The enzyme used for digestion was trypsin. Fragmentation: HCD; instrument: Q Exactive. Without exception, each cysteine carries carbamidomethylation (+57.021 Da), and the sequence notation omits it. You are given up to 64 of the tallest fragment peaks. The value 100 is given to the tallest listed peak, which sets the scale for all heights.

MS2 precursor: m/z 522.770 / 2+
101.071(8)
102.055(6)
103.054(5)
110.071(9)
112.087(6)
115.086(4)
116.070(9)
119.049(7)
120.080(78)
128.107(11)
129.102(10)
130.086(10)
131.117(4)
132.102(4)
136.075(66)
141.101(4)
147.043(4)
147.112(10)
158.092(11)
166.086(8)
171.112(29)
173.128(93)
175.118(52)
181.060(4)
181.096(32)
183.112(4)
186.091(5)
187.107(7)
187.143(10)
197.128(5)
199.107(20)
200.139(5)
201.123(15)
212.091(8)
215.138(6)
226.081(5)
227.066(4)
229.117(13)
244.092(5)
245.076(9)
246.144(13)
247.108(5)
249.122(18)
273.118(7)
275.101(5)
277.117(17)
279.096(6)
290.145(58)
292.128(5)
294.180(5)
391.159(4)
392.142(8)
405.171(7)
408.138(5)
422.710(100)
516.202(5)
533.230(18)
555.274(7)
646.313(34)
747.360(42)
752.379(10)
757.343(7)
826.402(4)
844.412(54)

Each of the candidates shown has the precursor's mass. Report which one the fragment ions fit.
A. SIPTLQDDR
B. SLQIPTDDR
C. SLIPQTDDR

Result: A, SIPTLQDDR. Per candidate, the matched b and y ions number 9 for A, 6 for B and 6 for C.

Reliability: very high
Fragment assignments:
ion	m/z
y7 2+	422.710
a2	173.128
y2	290.145
y7	844.412
y1	175.118
y6	747.360
y5	646.313
internal-PT-H2O	181.096
internal-PT-CO	171.112
internal-PT	199.107
y4	533.230
b2	201.123
y1-NH3	158.092
internal-TL-CO	187.143
immonium Q	101.071
y2-NH3	273.118
y3	405.171
internal-PTLQD	555.274
immonium R-NH3	112.087
internal-TL	215.138
internal-QD	244.092
internal-TL-H2O	197.128
y4-NH3	516.202
b2-H2O	183.112
y7-H2O	826.402